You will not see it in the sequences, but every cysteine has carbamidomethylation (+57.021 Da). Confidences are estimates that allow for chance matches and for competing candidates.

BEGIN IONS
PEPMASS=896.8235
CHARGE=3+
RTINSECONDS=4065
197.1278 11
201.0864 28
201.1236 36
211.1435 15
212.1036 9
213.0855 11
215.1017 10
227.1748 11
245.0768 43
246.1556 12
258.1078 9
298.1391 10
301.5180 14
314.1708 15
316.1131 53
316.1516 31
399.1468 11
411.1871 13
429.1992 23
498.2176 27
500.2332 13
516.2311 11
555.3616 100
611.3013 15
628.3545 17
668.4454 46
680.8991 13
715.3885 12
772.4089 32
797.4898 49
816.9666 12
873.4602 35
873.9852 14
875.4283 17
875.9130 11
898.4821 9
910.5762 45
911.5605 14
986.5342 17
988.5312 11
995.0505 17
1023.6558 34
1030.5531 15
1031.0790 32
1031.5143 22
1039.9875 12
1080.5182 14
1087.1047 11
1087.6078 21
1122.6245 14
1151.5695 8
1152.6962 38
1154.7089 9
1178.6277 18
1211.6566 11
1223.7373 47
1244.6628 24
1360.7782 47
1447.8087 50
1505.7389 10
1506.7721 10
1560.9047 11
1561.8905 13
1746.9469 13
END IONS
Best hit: TVDEALAELDALSHAELLELPIVAR
Match probability: 99%
PTMs: none | Mass error: +3.9 ppm | Cleavages seen: 18 of 24 | Order not shown by the fragments: T1-V2, E8-L9, D10-A11, P21-V23, A24-R25
Labelled peaks: internal EA 201.0864; b(2)+ 201.1236; internal LP 211.1435; internal VD 215.1017; internal LL 227.1748; internal DE 245.0768; y(2)+ 246.1556; b(3)-H2O+ 298.1391; internal EAL 314.1708; internal DEA 316.1131; b(3)+ 316.1516; internal DEAL 429.1992; b(5)-H2O+ 498.2176; b(5)+ 516.2311; y(5)+ 555.3616; b(6)-H2O+ 611.3013; y(6)+ 668.4454; y(12)++ 680.8991; y(7)+ 797.4898; y(16)++ 873.9852; y(8)+ 910.5762; y(18)-NH3++ 986.5342; y(18)++ 995.0505; y(9)+ 1023.6558; y(19)++ 1030.5531; y(20)++ 1087.1047; y(20)++ 13C 1087.6078; y(21)++ 1122.6245; y(10)+ 1152.6962; y(22)-NH3++ 1178.6277; y(11)+ 1223.7373; y(23)++ 1244.6628; y(12)+ 1360.7782; y(13)+ 1447.8087; y(14)+ 1560.9047; y(16)+ 1746.9469

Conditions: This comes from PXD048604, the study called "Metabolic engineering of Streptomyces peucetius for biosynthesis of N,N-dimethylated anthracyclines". Sample species: Streptomyces peucetius subsp. caesius. Protein digestion was performed with trypsin. Which instrument and fragmentation? Q Exactive HF and HCD.